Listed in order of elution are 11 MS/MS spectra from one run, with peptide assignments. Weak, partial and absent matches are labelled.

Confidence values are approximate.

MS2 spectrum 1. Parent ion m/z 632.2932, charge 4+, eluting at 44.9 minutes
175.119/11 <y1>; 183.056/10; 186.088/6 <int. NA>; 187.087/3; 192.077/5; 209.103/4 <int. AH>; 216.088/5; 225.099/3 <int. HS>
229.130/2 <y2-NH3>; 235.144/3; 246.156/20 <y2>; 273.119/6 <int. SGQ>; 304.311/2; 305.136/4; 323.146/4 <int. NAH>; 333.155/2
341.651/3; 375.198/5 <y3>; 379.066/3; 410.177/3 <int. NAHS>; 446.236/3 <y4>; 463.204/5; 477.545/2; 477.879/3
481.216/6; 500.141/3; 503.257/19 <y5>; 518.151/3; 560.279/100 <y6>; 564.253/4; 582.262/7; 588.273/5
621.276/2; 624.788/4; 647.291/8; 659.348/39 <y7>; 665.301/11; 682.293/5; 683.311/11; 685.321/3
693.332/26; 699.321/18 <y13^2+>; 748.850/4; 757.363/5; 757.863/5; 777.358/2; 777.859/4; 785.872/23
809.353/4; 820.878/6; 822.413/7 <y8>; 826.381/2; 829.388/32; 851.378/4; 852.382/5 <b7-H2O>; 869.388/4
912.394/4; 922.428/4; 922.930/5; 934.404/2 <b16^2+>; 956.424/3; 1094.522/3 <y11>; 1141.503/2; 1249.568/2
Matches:
- NNYRNAHSATTW[Oxidation]SGQYVGGAEAR [0.65]
Observed mass: 2525.144 Da

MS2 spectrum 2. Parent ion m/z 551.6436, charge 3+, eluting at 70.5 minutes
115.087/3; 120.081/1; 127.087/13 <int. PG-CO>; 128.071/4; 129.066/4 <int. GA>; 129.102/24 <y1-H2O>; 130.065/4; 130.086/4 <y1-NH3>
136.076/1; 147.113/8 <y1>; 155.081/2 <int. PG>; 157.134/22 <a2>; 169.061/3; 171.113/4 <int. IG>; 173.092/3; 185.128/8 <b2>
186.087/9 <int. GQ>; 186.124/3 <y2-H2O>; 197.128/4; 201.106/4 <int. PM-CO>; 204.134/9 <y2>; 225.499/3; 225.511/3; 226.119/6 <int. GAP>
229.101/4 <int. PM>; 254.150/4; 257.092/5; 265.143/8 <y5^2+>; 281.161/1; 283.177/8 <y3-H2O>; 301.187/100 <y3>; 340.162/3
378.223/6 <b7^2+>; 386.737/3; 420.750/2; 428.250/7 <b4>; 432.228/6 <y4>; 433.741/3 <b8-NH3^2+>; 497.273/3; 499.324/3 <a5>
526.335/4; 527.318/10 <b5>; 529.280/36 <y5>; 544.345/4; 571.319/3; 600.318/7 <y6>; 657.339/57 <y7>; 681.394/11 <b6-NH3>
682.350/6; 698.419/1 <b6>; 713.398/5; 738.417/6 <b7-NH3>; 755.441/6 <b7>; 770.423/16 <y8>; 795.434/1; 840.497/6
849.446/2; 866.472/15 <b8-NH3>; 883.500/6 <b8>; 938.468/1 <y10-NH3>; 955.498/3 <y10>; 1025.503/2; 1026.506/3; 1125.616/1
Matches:
- ALKDVK[Carbamyl]GQIGAPMPGK [0.90]
Chemical formula: C72H125N21O21S | Matched intensity: 83% | Protein's organism: Homo sapiens | Observed mass: 1651.909 Da

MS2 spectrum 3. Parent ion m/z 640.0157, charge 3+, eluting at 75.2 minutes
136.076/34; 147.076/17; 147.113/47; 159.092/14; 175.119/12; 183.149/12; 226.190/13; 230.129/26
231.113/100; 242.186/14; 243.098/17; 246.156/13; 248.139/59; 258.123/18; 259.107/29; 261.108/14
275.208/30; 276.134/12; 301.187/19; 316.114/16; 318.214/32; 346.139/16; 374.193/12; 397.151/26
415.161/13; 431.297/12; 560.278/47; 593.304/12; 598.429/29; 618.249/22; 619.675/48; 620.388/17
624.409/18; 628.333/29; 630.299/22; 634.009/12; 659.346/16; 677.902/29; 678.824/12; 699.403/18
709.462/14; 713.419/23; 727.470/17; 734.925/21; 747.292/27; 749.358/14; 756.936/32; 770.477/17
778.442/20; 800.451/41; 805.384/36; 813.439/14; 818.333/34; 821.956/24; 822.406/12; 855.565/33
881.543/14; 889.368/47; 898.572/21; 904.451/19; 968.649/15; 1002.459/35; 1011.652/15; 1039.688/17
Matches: no confident match
Observed mass: 1917.025 Da

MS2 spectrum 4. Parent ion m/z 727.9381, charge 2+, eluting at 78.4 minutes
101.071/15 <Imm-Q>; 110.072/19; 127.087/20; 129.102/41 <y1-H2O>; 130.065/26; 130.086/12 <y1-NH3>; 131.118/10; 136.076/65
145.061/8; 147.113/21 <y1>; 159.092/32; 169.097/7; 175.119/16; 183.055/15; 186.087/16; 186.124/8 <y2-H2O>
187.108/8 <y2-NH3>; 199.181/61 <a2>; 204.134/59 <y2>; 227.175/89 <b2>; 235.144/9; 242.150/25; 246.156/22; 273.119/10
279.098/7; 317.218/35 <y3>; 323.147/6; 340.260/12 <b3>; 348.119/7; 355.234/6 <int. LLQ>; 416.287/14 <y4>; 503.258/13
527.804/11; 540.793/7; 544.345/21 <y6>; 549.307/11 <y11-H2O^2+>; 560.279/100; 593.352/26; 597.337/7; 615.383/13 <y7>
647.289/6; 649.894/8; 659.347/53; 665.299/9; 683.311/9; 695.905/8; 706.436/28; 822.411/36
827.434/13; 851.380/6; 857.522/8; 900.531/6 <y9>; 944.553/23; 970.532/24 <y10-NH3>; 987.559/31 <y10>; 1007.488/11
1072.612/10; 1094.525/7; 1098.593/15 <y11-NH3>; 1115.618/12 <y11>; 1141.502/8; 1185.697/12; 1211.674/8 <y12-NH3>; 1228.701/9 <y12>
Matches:
- ILLQSK[Carbamyl]NAGAVIGK [0.90]
Chemical formula: C64H115N19O19 | Matched intensity: 42% | Protein's organism: Homo sapiens | Observed mass: 1453.862 Da

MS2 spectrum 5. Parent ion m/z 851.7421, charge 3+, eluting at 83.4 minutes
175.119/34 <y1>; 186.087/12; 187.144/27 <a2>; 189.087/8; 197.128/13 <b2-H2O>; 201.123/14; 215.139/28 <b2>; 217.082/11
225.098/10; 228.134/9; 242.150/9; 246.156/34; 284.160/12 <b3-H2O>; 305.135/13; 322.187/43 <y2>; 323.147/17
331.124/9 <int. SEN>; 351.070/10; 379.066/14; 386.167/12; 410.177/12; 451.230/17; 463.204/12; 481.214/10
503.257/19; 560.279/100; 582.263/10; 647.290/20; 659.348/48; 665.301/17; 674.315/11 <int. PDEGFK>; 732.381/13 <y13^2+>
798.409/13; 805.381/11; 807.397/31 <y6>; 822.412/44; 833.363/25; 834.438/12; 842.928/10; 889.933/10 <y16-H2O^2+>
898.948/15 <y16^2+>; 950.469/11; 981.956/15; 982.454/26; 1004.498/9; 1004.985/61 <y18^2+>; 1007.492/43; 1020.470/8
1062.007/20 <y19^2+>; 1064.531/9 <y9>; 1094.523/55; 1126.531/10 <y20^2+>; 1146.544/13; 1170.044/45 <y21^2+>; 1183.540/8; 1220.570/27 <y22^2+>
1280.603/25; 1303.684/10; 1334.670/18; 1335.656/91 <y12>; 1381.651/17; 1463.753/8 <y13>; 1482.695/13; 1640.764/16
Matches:
- ITSENPDEGFKPSSGTVQELN[Deamidated]FR [0.90]
- ITSENPDEGFKPSSGTVQ[Deamidated]ELNFR [0.05]
Chemical formula: C110H169N29O41 | Matched intensity: 38% | Observed mass: 2552.204 Da

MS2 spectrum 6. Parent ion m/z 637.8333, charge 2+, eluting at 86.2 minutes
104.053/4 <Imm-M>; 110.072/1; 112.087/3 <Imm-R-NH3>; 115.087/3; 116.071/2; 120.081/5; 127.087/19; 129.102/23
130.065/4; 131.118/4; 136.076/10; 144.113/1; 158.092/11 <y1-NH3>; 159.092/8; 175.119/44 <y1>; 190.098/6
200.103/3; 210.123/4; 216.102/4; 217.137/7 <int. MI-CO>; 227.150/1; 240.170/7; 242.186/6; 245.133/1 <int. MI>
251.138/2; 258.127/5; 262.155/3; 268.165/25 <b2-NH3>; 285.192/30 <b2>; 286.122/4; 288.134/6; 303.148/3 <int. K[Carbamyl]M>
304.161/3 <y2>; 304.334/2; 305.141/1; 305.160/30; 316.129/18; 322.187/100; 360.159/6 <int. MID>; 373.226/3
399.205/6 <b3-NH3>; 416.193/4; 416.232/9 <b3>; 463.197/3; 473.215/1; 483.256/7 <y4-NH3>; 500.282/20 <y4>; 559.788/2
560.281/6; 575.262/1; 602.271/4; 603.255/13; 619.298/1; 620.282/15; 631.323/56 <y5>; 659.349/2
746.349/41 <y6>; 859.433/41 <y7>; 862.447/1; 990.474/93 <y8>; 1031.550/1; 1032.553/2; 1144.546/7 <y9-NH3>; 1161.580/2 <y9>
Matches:
- IK[Carbamyl]MIDMPVER [0.85]
Chemical formula: C54H95N15O16S2 | Matched intensity: 55% | Protein's organism: Homo sapiens | Observed mass: 1273.652 Da

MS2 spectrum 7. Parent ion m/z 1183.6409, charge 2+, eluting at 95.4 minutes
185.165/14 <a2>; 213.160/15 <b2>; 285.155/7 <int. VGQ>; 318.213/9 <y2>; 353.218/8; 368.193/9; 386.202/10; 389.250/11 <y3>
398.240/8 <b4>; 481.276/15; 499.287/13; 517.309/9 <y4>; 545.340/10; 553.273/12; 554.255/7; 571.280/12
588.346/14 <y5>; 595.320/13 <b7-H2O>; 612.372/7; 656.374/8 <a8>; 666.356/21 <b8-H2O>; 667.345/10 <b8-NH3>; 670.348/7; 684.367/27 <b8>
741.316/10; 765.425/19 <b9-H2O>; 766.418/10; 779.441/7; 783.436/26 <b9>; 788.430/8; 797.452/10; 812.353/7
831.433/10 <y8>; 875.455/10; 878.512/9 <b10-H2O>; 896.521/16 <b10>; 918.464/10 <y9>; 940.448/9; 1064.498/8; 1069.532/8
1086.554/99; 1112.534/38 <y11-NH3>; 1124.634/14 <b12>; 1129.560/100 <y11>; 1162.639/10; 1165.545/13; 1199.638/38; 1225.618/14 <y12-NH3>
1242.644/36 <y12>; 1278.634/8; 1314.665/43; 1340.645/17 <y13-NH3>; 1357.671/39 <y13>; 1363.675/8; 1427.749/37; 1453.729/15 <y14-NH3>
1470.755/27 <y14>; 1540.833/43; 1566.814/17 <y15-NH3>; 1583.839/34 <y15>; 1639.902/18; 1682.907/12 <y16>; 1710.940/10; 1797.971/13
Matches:
- LVGQGASAVLLDLPNSGGEAQAK[Carbamyl]K [0.90]
Chemical formula: C101H172N30O35 | Matched intensity: 53% | Protein's organism: Homo sapiens | Observed mass: 2365.267 Da

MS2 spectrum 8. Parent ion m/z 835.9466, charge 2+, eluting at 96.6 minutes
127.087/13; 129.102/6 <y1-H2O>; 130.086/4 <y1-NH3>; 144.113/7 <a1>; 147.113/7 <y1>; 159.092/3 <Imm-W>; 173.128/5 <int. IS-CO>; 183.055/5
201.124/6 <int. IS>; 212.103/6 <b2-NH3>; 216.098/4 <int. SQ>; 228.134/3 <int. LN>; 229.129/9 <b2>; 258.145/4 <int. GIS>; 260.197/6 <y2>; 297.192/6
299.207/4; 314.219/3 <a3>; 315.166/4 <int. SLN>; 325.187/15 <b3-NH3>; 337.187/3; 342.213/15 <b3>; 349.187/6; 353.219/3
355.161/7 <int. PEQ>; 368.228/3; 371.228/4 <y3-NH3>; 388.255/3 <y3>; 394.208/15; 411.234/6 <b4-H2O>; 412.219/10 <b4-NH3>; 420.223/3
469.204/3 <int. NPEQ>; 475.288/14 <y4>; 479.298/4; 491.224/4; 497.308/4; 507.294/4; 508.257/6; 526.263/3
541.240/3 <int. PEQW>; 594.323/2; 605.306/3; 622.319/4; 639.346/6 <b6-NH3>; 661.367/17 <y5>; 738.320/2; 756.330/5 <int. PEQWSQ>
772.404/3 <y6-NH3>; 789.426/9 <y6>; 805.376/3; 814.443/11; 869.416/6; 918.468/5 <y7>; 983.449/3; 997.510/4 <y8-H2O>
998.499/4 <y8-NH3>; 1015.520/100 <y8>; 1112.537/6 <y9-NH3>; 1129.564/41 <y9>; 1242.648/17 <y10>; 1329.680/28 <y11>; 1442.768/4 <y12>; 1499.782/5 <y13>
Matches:
- K[Carbamyl]GISLNPEQWSQLK [0.90]
Chemical formula: C74H119N21O23 | Matched intensity: 78% | Protein's organism: Homo sapiens | Observed mass: 1669.879 Da

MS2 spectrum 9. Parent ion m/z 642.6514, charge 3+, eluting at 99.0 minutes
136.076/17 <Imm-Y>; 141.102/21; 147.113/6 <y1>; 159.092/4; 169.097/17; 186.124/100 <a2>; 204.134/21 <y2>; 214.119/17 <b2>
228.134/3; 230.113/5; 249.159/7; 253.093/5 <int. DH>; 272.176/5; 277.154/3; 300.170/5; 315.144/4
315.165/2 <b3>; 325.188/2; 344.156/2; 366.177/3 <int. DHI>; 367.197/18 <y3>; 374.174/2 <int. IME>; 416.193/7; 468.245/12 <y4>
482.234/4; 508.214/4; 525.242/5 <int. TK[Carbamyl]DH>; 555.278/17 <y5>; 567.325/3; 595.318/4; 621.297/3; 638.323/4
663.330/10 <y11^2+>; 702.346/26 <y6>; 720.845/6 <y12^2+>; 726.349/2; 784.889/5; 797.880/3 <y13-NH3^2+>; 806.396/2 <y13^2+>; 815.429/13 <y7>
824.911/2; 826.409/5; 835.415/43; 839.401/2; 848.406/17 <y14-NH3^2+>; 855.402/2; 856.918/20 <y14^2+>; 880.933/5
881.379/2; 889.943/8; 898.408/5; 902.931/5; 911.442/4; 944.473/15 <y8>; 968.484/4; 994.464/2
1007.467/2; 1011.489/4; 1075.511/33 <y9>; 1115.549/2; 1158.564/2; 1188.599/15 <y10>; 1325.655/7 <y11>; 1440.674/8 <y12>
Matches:
- NVTK[Carbamyl]DHIMEIFSTYGK [0.90]
Chemical formula: C85H132N22O27S | Matched intensity: 66% | Protein's organism: Homo sapiens | Observed mass: 1924.932 Da

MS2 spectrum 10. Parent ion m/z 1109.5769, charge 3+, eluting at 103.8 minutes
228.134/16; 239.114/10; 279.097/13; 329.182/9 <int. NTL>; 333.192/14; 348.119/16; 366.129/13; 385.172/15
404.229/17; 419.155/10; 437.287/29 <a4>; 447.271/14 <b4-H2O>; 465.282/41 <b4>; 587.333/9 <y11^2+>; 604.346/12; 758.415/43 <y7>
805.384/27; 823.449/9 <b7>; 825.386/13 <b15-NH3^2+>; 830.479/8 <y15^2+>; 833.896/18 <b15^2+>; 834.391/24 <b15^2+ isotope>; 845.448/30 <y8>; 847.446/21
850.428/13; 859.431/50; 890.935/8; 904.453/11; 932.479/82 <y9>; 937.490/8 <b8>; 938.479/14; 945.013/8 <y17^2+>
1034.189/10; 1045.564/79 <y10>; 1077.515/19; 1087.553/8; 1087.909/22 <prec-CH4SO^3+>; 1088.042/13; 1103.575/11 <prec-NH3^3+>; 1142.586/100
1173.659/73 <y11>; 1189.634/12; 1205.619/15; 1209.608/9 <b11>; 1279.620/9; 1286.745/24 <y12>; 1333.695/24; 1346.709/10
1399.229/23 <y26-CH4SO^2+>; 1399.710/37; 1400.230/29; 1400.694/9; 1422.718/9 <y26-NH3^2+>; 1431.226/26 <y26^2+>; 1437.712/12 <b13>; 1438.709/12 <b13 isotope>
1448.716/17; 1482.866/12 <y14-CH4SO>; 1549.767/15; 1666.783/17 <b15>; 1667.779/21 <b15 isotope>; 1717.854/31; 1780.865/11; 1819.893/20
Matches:
- IITHPNFNGNTLDNDIM[Oxidation]LIKLSSPATLNSR with an M+1 precursor [0.90]
Chemical formula: C144H237N41O47S | Matched intensity: 51% | Protein's organism: Sus scrofa | Observed mass: 3325.709 Da (M+1 peak)

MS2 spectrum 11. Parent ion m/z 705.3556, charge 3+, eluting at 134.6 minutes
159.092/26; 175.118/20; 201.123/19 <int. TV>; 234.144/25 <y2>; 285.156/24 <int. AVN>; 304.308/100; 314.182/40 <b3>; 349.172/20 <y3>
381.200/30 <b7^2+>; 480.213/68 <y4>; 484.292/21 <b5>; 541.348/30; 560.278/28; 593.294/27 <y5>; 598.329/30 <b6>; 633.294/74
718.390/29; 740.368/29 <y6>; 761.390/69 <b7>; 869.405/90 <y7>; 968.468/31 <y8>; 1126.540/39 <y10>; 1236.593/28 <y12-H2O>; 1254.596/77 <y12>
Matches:
- AAK[Carbamyl]AVNYVGAGTVEFIMDSK [0.85]
- [Carbamyl]-AAKAVNYVGAGTVEFIMDSK [0.05]
Chemical formula: C93H148N24O30S | Matched intensity: 69% | Protein's organism: Homo sapiens | Observed mass: 2113.045 Da

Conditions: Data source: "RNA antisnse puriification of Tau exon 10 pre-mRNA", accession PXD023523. organism=Homo sapiens. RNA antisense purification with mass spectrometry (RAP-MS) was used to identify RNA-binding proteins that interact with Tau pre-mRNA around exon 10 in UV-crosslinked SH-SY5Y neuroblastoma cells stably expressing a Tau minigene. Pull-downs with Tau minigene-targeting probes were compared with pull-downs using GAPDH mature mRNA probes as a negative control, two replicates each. Experimental condition: strain: SH-SY5Y; material: cells; genotype: stably expressing Tau minigene; treatment: Tau minigene pre-mRNA probe pull-down; extract: RNA antisense purification after UV crosslinking. The sample was digested using trypsin. Setup: Q Exactive HF, HCD.